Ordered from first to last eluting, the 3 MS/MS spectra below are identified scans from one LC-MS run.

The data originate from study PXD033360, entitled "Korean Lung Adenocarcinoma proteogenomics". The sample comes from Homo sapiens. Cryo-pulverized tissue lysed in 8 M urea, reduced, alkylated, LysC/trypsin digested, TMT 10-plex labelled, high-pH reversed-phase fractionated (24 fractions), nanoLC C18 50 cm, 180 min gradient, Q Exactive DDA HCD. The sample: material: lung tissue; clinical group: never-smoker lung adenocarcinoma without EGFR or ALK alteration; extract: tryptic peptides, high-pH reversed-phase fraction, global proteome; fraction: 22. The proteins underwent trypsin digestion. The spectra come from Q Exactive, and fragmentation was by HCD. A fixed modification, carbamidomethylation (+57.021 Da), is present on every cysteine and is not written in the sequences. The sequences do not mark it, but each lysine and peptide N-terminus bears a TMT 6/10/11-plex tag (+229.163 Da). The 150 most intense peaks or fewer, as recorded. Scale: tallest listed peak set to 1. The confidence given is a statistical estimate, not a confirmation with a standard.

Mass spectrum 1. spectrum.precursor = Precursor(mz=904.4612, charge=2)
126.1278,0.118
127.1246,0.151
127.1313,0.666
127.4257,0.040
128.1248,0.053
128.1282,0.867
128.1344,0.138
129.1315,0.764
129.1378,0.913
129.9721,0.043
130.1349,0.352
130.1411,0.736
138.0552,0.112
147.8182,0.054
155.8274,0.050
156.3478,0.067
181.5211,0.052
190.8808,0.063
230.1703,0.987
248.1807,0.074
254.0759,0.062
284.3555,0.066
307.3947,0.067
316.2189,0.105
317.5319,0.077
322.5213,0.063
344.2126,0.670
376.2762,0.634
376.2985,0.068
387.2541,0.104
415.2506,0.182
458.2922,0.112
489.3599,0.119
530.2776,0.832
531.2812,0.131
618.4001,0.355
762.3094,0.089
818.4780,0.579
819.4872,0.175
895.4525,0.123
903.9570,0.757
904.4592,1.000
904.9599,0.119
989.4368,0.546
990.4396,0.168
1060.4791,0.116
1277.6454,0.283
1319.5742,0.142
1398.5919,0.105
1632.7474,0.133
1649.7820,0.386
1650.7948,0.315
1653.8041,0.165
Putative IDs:
1) NADSQEDAEELK at M+1: 99%
Fragment ions:
376.2762: y1
489.3599: y2
618.4001: y3
818.4780: y5
1277.6454: y9
344.2126: b1
415.2506: b2
530.2776: b3
989.4368: b7
1060.4791: b8
316.2189: a1
387.2541: a2
895.4525: p-NH3²⁺
903.9570: p²⁺
230.1703: whole tag
126.1278: tag reporter
127.1246: tag reporter
127.1313: tag reporter
128.1248: tag reporter
128.1282: tag reporter
128.1344: tag reporter
129.1315: tag reporter
129.1378: tag reporter
130.1349: tag reporter
130.1411: tag reporter
531.2812: b3 13C
819.4872: y5 13C
904.4592: p²⁺ 13C
904.9599: p²⁺ 13C2
990.4396: b7 13C

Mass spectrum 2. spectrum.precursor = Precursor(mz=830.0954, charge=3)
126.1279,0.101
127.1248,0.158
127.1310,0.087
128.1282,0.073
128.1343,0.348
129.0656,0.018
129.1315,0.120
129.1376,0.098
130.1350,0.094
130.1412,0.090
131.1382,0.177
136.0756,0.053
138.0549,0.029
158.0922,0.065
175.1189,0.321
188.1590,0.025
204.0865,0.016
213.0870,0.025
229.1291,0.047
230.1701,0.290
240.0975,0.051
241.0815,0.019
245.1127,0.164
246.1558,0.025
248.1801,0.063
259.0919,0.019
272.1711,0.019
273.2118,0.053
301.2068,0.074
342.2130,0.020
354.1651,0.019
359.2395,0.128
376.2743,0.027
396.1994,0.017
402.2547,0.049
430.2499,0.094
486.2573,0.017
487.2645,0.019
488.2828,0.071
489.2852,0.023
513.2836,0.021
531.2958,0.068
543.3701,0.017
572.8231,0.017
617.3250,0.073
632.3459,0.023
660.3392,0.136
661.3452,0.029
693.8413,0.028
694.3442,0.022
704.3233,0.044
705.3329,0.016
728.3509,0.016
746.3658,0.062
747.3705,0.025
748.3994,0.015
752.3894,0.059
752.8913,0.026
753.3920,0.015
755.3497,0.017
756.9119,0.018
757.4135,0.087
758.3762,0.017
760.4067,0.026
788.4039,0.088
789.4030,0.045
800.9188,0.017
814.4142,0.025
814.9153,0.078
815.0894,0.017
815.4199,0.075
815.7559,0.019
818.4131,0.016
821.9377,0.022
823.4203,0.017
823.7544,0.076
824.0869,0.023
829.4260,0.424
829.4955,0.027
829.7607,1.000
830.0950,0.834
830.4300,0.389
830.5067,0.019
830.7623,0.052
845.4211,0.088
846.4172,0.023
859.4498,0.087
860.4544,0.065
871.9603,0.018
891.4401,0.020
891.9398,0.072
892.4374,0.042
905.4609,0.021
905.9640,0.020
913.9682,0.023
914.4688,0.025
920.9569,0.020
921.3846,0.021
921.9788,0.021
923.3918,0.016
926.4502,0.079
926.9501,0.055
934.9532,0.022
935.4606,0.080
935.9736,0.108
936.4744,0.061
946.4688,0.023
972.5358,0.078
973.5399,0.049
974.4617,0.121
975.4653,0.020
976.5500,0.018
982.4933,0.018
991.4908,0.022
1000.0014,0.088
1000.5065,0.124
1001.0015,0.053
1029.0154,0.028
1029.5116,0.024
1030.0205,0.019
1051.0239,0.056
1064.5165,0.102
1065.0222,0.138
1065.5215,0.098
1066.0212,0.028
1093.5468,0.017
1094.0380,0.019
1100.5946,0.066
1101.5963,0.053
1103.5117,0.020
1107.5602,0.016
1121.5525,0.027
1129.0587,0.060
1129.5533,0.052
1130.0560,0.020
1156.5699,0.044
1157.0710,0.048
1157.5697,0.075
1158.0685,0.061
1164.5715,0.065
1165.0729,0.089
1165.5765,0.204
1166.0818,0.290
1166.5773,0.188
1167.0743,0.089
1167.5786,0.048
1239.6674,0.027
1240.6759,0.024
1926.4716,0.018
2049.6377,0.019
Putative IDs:
1) AETEQGEQQRQLLEEELAR at M+2: 99%
Fragment ions:
175.1189: y1
246.1558: y2
359.2395: y3
488.2828: y4
617.3250: y5
746.3658: y6
859.4498: y7
972.5358: y8
1100.5946: y9
756.9119: y12²⁺
913.9682: y15²⁺
1029.0154: y17²⁺
1093.5468: y18²⁺
301.2068: b1
430.2499: b2
531.2958: b3
660.3392: b4
788.4039: b5
845.4211: b6
974.4617: b7
693.8413: b10²⁺
814.4142: b12²⁺
1000.0014: b15²⁺
1064.5165: b16²⁺
1156.5699: b18²⁺
158.0922: y1-NH3
229.1291: y2-NH3
342.2130: y3-NH3
728.3509: y6-H2O
1239.6674: y10-NH3
748.3994: y12-NH3²⁺
905.4609: y15-NH3²⁺
513.2836: b3-H2O
991.4908: b15-NH3²⁺
273.2118: a1
402.2547: a2
632.3459: a4
760.4067: a5
946.4688: a7
823.4203: p-H2O³⁺
823.7544: p-NH3³⁺
829.4260: p³⁺
241.0815: internal EE-H2O
259.0919: internal EE
230.1701: whole tag
126.1279: tag reporter
127.1248: tag reporter
127.1310: tag reporter
128.1282: tag reporter
128.1343: tag reporter
129.1315: tag reporter
129.1376: tag reporter
130.1350: tag reporter
130.1412: tag reporter
131.1382: tag reporter
489.2852: y4 13C
661.3452: b4 13C
694.3442: b10²⁺ 13C
747.3705: y6 13C
757.4135: y12²⁺ 13C
789.4030: b5 13C
814.9153: b12²⁺ 13C
815.4199: b12²⁺ 13C2
824.0869: p-NH3³⁺ 13C
829.7607: p³⁺ 13C
830.0950: p³⁺ 13C2
830.4300: p³⁺ 13C3
846.4172: b6 13C
860.4544: y7 13C
905.9640: y15-NH3²⁺ 13C
914.4688: y15²⁺ 13C
973.5399: y8 13C
975.4653: b7 13C
1000.5065: b15²⁺ 13C
1001.0015: b15²⁺ 13C2
1029.5116: y17²⁺ 13C
1030.0205: y17²⁺ 13C2
1065.0222: b16²⁺ 13C
1065.5215: b16²⁺ 13C2
1066.0212: b16²⁺ 13C3
1101.5963: y9 13C
1157.0710: b18²⁺ 13C
1157.5697: b18²⁺ 13C2
1158.0685: b18²⁺ 13C3
1240.6759: y10-NH3 13C

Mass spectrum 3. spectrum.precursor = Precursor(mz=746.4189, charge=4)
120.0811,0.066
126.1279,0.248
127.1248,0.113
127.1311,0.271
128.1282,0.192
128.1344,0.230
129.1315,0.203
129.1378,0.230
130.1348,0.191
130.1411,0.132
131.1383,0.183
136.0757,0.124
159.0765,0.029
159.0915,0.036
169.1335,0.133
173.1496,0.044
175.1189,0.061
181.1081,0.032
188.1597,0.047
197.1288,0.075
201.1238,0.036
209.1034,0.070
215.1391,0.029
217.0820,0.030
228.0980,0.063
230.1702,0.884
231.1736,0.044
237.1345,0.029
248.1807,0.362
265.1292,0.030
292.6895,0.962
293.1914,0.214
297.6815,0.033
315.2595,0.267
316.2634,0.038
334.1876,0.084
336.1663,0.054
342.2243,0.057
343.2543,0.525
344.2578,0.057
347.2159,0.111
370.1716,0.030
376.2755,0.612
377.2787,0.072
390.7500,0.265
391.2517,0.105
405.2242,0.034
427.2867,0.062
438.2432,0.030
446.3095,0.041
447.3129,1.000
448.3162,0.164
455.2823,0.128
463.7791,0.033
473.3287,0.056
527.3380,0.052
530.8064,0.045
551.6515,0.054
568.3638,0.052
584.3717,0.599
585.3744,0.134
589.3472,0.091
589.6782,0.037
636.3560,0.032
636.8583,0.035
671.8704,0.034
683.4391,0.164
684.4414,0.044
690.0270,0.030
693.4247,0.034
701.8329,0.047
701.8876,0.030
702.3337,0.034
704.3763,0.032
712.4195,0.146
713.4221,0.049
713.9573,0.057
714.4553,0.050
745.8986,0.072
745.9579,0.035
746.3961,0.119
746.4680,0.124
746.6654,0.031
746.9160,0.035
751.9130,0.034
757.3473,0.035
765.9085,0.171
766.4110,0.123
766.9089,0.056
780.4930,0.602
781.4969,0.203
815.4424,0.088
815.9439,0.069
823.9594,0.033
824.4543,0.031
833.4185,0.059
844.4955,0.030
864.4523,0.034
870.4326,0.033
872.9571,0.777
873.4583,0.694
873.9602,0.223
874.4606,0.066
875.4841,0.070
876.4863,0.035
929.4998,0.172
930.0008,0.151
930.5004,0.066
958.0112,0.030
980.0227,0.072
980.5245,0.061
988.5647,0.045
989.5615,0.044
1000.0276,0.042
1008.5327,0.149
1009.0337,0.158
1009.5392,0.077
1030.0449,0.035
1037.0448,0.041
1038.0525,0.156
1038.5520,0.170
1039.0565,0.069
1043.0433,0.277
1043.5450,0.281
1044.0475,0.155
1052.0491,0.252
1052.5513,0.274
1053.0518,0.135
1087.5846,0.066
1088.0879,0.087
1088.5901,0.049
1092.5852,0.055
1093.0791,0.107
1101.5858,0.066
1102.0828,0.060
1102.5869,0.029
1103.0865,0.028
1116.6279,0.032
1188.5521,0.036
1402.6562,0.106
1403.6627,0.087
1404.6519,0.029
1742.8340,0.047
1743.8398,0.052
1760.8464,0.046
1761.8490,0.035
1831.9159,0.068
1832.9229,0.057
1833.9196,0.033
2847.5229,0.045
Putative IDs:
1) LPSGQYLQREEVDLTGSVPVHAK at M+1: 99%
Fragment ions:
376.2755: y1
447.3129: y2
292.6895: y3²⁺
683.4391: y4
342.2243: y4²⁺
780.4930: y5
390.7500: y5²⁺
343.2543: b1
527.3380: b3
712.4195: b5
875.4841: b6
988.5647: b7
1116.6279: b8
765.9085: b11²⁺
815.4424: b12²⁺
872.9571: b13²⁺
929.4998: b14²⁺
980.0227: b15²⁺
1008.5327: b16²⁺
1052.0491: b17²⁺
1101.5858: b18²⁺
1000.0276: b16-NH3²⁺
1043.0433: b17-H2O²⁺
1092.5852: b18-H2O²⁺
1093.0791: b18-NH3²⁺
315.2595: a1
159.0765: internal TG
169.1335: internal VP-CO
181.1081: internal HA-CO
197.1288: internal VP
209.1034: internal HA
215.1391: internal LT
237.1345: internal VH
334.1876: internal PVH
370.1716: internal PSGQ
405.2242: internal PVHA
136.0757: imm. Y
230.1702: whole tag
126.1279: tag reporter
127.1248: tag reporter
127.1311: tag reporter
128.1282: tag reporter
128.1344: tag reporter
129.1315: tag reporter
129.1378: tag reporter
130.1348: tag reporter
130.1411: tag reporter
131.1383: tag reporter
231.1736: whole tag 13C
293.1914: y3²⁺ 13C
316.2634: a1 13C
344.2578: b1 13C
377.2787: y1 13C
391.2517: y5²⁺ 13C
448.3162: y2 13C
684.4414: y4 13C
713.4221: b5 13C
766.4110: b11²⁺ 13C
766.9089: b11²⁺ 13C2
781.4969: y5 13C
815.9439: b12²⁺ 13C
873.4583: b13²⁺ 13C
873.9602: b13²⁺ 13C2
874.4606: b13²⁺ 13C3
876.4863: b6 13C
930.0008: b14²⁺ 13C
930.5004: b14²⁺ 13C2
980.5245: b15²⁺ 13C
989.5615: b7 13C
1009.0337: b16²⁺ 13C
1009.5392: b16²⁺ 13C2
1043.5450: b17-H2O²⁺ 13C
1044.0475: b17-H2O²⁺ 13C2
1052.5513: b17²⁺ 13C
1053.0518: b17²⁺ 13C2
1102.0828: b18²⁺ 13C
1102.5869: b18²⁺ 13C2
1103.0865: b18²⁺ 13C3